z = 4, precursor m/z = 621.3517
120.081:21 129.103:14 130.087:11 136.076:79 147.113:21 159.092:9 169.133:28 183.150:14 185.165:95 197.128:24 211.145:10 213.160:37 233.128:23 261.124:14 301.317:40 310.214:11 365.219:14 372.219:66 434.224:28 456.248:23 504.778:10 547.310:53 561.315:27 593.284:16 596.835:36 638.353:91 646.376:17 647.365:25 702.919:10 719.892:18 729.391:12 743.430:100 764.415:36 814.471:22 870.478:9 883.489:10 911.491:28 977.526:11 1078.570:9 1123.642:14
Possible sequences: {"LVPYPRIHFPLATYAPVISAEK": 0.99}
PTMs: none; Calculated mass: 2481.3784 Da; Cleavages seen: 12 of 21; Precursor neutral mass: 2481.378 Da; Stretches of unproven order: L1-V2, Y4-P5, R6-F9, P10-A12, S19-E21
Fragment assignments: 147.113 y_1; 434.224 y_4; 547.310 y_5; 646.376 y_6; 743.430 y_7; 372.219 y_7^2; 814.471 y_8; 977.526 y_9; 1078.570 y_10; 638.353 y_17^3; 213.160 b_2; 310.214 b_3; 1123.642 b_9; 702.919 b_12^2; 870.478 b_15^2; 129.103 y_1-H2O; 130.087 y_1-NH3; 185.165 a_2; 169.133 int VP-CO; 183.150 int PL-CO; 197.128 int VP; 211.145 int PL; 233.128 int PY-CO; 261.124 int PY; 764.415 int PYPRIH; 120.081 imm(F); 136.076 imm(Y)

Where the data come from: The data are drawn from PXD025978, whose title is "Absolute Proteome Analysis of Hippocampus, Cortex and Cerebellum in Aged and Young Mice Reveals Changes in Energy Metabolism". Organism of origin: Mus musculus. Sample details: strain: C57BL/10J; extract: SDS lysate, MED FASP LysC and trypsin digest. Proteins were cut into peptides with trypsin. Instrument used: Q Exactive HF. Fragmentation used: HCD.